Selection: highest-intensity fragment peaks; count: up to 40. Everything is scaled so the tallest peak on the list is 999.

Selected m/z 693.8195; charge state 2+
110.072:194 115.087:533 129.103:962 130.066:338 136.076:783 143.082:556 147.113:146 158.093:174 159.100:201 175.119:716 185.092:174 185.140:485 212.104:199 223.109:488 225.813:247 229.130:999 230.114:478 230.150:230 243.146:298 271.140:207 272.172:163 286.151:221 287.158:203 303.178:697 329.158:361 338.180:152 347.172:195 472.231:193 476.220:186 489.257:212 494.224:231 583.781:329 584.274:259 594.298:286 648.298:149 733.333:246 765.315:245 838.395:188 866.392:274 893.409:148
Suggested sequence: AASYTKEDW(diox)QR (prob. 40%)
Observed mass: 1385.624 Da
Explained peaks: 136.08 [imm Y], 175.12 [y1], 303.18 [y2], 143.08 [b2], 115.09 [a2], 230.11 [b3], 866.39 [b8], 765.32 [y5], 494.22 [b5], 230.15 [TK internal], 286.15 [y2-NH3], 212.10 [b3-H2O], 838.40 [a8], 476.22 [b5-H2O], 158.09 [y1-NH3], 893.41 [y6]

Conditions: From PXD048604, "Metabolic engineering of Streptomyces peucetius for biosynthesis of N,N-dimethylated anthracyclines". The origin of the sample is Streptomyces peucetius subsp. caesius. Digested with trypsin. The fragmentation method was HCD, and the measurements were made on Q Exactive HF.